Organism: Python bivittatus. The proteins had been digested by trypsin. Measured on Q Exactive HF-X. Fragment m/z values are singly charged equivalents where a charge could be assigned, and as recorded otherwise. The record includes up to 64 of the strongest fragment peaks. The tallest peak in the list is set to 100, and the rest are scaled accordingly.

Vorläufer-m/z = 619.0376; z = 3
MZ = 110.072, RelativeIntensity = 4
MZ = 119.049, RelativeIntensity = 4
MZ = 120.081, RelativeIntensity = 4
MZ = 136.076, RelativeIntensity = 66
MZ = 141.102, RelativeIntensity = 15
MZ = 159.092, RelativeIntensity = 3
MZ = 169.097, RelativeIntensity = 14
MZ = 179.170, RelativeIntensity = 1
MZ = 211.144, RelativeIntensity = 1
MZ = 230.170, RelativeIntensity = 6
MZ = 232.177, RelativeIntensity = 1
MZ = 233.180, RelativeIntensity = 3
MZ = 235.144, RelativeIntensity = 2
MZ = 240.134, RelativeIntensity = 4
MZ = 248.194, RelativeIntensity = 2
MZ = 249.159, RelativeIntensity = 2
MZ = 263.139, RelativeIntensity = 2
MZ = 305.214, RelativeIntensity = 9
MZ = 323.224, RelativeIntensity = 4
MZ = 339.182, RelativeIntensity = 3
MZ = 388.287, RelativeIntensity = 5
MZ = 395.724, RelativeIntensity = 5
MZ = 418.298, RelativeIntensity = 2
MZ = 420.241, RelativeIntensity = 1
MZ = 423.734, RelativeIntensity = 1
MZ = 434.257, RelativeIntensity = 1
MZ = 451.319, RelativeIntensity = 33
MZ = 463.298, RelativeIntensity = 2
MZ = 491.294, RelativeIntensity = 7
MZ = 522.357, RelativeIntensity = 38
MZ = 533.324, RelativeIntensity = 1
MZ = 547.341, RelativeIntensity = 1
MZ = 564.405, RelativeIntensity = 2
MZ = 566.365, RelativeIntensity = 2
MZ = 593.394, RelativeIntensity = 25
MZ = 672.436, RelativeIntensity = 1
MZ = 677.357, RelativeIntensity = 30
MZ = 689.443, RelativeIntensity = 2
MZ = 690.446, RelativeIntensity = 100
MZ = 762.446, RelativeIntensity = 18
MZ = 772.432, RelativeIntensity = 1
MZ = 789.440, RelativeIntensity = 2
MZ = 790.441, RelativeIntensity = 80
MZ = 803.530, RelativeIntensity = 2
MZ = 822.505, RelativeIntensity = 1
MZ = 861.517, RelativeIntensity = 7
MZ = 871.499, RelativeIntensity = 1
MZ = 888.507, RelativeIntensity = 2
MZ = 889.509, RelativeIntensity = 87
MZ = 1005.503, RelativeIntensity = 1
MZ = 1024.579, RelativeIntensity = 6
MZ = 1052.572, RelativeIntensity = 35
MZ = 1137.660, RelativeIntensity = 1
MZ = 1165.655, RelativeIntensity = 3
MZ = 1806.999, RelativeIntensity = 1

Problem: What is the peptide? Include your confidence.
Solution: {"[TMTpro]-WEGLVYLPAAK[TMTpro]": "99%"}

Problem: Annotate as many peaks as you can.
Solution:
451.319: y1
522.357: y2
593.394: y3
690.446: y4
803.530: y5
491.294: b1
677.357: b3
790.441: b4
889.509: b5
1052.572: b6
1165.655: b7
672.436: y4-H2O
772.432: b4-H2O
871.499: b5-H2O
463.298: a1
762.446: a4
861.517: a5
1024.579: a6
1137.660: a7
141.102: internal PA-CO
169.097: internal PA
211.144: internal LP
235.144: internal VY-CO
240.134: internal PAA
263.139: internal VY
136.076: immonium Y
159.092: immonium W
305.214: cleaved tag

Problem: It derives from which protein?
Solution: Thyroid hormone receptor-associated protein 3 isoform X1 (THRAP3, A0A9F2R3H0), residues 476 to 486.

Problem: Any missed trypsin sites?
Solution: None.

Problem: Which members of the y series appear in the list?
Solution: y1, y2, y3, y4 and y5.